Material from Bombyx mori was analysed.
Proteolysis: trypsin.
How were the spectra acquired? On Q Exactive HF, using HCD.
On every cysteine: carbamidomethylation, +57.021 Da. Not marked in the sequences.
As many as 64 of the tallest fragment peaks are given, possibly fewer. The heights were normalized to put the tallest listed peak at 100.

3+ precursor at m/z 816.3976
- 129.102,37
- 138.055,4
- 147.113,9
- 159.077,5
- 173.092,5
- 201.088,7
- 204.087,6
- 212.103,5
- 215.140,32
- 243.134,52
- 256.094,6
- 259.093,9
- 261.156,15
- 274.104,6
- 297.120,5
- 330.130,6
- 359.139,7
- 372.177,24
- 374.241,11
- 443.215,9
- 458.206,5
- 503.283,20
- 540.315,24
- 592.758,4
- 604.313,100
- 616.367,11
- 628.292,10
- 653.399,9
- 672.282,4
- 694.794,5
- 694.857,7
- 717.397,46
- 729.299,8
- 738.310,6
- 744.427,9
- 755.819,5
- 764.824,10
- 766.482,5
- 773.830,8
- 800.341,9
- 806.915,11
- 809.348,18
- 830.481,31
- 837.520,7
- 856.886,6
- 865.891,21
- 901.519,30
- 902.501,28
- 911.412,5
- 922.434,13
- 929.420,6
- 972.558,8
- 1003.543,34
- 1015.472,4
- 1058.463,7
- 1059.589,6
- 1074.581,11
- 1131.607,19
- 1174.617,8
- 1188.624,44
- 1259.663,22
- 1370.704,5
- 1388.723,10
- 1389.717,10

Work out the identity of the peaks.
147.113 y1, 604.313 y5, 717.397 y6, 830.481 y7, 901.519 y8, 972.558 y9, 1059.589 y10, 1174.617 y11, 1389.717 y14, 259.093 b2, 929.420 b9, 1058.463 b10, 694.794 b14^2, 738.310 b15^2, 773.830 b16^2, 809.348 b17^2, 865.891 b18^2, 922.434 b19^2, 129.102 y1-18, 540.315 y5-64, 653.399 y6-64, 766.482 y7-64, 837.520 y8-64, 911.412 b9-18, 592.758 b12-18^2, 729.299 b15-18^2, 764.824 b16-18^2, 800.341 b17-18^2, 856.886 b18-18^2, 159.077 int SA, 173.092 int AT, 201.088 int AE, 212.103 int PN, 256.094 int EGS-18, 274.104 int EGS, 359.139 int PNM(+15.99), 458.206 int PNM(+15.99)V

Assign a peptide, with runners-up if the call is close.
1. EEKPSATDAEGSADSAAIIPNM(+15.99)VK 0.99
Probably mixed in: LEEAGGATSAQIELNK (2+, m/z 815.92): 243.134 b2, 261.156 y2, 372.177 b3, 374.241 y3, 443.215 b4, 503.283 y4, 616.367 y5, 628.292 b7, 744.427 y6, 902.501 y8, 1003.543 y9, 1015.472 b11, 1074.581 y10, 1131.607 y11, 1188.624 y12, 1259.663 y13